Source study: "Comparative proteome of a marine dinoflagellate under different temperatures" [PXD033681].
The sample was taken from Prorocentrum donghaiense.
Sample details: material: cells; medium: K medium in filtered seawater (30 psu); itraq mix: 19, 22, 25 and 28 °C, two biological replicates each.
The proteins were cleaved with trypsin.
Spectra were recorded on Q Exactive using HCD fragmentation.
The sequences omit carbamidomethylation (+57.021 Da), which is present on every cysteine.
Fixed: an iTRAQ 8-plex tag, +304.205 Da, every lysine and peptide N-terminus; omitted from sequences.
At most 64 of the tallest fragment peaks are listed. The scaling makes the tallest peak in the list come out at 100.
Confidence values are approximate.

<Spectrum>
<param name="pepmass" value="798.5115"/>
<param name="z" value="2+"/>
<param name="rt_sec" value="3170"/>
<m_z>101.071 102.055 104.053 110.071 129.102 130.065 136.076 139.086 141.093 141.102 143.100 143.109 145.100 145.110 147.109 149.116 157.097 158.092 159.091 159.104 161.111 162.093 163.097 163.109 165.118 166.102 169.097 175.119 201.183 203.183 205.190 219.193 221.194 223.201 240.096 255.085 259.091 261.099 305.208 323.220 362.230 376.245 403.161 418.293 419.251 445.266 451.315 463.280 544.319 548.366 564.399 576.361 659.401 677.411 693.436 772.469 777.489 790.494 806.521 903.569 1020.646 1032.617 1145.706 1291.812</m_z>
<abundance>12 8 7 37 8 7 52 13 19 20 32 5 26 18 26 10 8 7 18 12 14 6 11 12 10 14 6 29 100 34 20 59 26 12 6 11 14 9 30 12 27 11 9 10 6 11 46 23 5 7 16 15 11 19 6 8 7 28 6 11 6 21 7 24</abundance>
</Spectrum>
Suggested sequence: GTITLLELK - 0.99
Modified residues: only the fixed ones; Molecular formula: C59[13C]14H130N16[15N]2O20; Calculated mass: 1595.0119 Da; Mass error: -2.2 ppm; Matched intensity: 27%; Cleavages seen: 8 of 8; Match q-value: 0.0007
Fragment matches: {"451.315": "y1", "564.399": "y2", "693.436": "y3", "806.521": "y4", "1020.646": "y6", "362.230": "b1", "463.280": "b2", "576.361": "b3", "677.411": "b4", "790.494": "b5", "903.569": "b6", "1032.617": "b7", "1145.706": "b8", "445.266": "b2-H2O", "659.401": "b4-H2O", "772.469": "b5-H2O", "548.366": "a3", "102.055": "imm. E", "305.208": "whole tag"}